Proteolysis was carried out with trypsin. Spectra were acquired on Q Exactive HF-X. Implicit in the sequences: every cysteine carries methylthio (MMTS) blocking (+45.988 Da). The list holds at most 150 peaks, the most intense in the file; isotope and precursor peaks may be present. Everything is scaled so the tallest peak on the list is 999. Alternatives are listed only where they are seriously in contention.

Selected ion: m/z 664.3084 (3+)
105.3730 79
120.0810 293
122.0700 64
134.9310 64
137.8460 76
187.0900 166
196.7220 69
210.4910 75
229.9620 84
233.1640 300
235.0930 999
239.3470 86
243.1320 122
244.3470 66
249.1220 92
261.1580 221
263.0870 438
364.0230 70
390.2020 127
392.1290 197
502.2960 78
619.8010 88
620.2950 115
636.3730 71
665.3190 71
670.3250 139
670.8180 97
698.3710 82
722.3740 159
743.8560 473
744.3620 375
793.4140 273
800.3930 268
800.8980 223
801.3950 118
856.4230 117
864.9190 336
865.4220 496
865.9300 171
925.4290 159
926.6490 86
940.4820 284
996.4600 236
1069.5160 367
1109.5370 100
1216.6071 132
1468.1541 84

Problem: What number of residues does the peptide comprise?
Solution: Peptide length = 16 residues.

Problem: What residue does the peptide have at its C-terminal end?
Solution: K (lysine).

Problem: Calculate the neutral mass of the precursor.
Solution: Result 1989.903 Da; calc: (m/z − 1.00728) × 3.

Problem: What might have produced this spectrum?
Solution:
1. CLELFTELAEDKENYK, probability 99%

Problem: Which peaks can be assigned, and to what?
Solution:
F immonium 120.0810
int(LF-CO) 233.1640
a2 235.0930
int(LE) 243.1320
int(FT) 249.1220
int(LF) 261.1580
b2 263.0870
int(ELF) 390.2020
b3 392.1290
y10 2+ 619.8010
y11 2+ 670.3250
y12 2+ 743.8560
y12 2+ isotope 744.3620
y13 2+ 800.3930
y13 2+ isotope 800.8980
y13 2+ 2nd isotope 801.3950
y14-NH3 2+ 856.4230
y14 2+ 864.9190
y14 2+ isotope 865.4220
y14 2+ 2nd isotope 865.9300
y7 925.4290
y8 996.4600
y9 1109.5370

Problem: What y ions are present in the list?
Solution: y7, y8, y9, y10, y11, y12, y13 and y14.

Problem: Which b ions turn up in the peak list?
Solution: b2 and b3.

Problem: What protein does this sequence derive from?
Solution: Heat shock protein HSP 90-alpha (HSP90AA1, P07900), residues 420 to 435.